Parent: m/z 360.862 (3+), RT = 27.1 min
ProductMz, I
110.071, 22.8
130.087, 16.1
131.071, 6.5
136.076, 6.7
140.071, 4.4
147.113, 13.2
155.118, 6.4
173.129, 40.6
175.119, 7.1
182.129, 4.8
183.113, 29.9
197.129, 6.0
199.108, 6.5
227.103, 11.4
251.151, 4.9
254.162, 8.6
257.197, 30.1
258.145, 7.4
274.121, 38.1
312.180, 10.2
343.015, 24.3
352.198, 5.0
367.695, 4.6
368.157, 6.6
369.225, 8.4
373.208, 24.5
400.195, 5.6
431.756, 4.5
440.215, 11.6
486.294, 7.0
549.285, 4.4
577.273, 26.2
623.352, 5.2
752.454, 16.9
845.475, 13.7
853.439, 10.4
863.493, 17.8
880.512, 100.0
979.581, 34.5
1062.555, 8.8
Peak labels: 110.071 (H immonium) | 130.087 (y1-NH3+) | 147.113 (y1+) | 258.145 (y2-H2O+) | 312.180 (y5++) | 367.695 (y6-H2O++) | 368.157 (int(TEH)) | 373.208 (y3+) | 440.215 (b4-H2O+) | 486.294 (y4+) | 577.273 (b5-H2O+) | 623.352 (y5+) | 853.439 (y7+)
Proposed sequence: QVTEHLPEK (confidence 99%)
PTMs: none; Monoisotopic mass: 1079.5611 Da; Matched intensity: 27%; Bonds covered: 5 of 8; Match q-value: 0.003; From protein: Complex I assembly factor TIMMDC1, mitochondrial (TIMMDC1, Q9NPL8); Location: 241-249; Protein's organism: Homo sapiens; Precursor neutral mass: 1079.564 Da; Residues the ladder does not order: Q1-V2, T3-E4, P7-E8

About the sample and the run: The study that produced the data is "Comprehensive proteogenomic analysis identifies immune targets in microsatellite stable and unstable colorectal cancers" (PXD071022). Source species: Homo sapiens. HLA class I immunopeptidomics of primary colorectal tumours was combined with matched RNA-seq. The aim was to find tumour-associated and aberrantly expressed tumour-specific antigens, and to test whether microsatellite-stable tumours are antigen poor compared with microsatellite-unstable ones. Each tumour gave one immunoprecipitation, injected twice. Sample details: material: primary tumor tissue (colon); clinical group: gastrointestinal stromal tumor; extract: HLA class I peptides (W6/32 immunoprecipitation). A protease was not used on the sample before the peptides were measured. Spectrometer: Orbitrap Ascend.